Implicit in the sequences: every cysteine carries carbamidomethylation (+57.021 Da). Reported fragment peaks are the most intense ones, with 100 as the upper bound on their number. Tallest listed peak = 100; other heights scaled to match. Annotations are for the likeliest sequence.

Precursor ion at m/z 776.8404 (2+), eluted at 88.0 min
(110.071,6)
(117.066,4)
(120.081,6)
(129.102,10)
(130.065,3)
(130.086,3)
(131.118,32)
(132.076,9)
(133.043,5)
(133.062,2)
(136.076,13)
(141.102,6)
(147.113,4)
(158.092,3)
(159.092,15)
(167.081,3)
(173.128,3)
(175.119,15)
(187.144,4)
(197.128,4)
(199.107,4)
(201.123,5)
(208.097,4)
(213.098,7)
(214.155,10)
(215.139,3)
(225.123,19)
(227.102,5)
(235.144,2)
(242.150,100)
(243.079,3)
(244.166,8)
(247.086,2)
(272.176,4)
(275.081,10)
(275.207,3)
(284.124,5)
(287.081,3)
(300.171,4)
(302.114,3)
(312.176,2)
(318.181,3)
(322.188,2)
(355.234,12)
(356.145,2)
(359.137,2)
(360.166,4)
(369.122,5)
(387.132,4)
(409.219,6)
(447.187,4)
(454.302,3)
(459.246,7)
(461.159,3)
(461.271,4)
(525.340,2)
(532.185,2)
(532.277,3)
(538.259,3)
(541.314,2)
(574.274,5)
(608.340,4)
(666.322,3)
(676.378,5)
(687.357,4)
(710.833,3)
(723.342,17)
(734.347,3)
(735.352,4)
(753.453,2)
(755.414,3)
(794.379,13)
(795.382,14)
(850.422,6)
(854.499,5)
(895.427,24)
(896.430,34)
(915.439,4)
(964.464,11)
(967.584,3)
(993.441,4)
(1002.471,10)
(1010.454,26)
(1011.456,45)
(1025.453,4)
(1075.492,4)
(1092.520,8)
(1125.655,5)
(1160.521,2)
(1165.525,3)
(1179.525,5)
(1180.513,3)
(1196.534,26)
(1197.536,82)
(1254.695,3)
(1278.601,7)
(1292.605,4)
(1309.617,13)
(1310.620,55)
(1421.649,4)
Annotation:
* 175.119 = y1
* 159.092 = imm(W)
* 136.076 = imm(Y)
* 964.464 = y7
* 275.081 = b2
* 1092.520 = y8
* 1278.601 = y9
* 459.246 = y3
* 110.071 = imm(H)
* 850.422 = y6
* 120.081 = imm(F)
* 574.274 = y4
* 133.043 = imm(C(cam))
* 687.357 = y5
* 1075.492 = y8-NH3
* 158.092 = y1-NH3
* 461.159 = b3
* 312.176 = y2
* 247.086 = a2
Peptide candidates: {"NCWQNYLDFHR": "probable"}
Modified residues: only the fixed ones
Bonds covered: 9 of 10
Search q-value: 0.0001
Precursor neutral mass: 1551.666 Da
Residues the ladder does not order: N1-C2
Probable second peptide in the scan: LQIWDTAGQESFR (2+), giving b2 242.150, y2 322.188, b3 355.234, y3 409.219, y4 538.259, b4 541.314, y5 666.322, y6 723.342, y7 794.379, y8 895.427, y9 1010.454, y10 1196.534, y11 1309.617

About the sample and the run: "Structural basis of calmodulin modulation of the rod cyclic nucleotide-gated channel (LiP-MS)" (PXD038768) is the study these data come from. The sample was sourced from Bos taurus. Experimental condition: material: rod outer segment membranes. Cleaved with trypsin. Measured on Orbitrap Exploris 480 (HCD).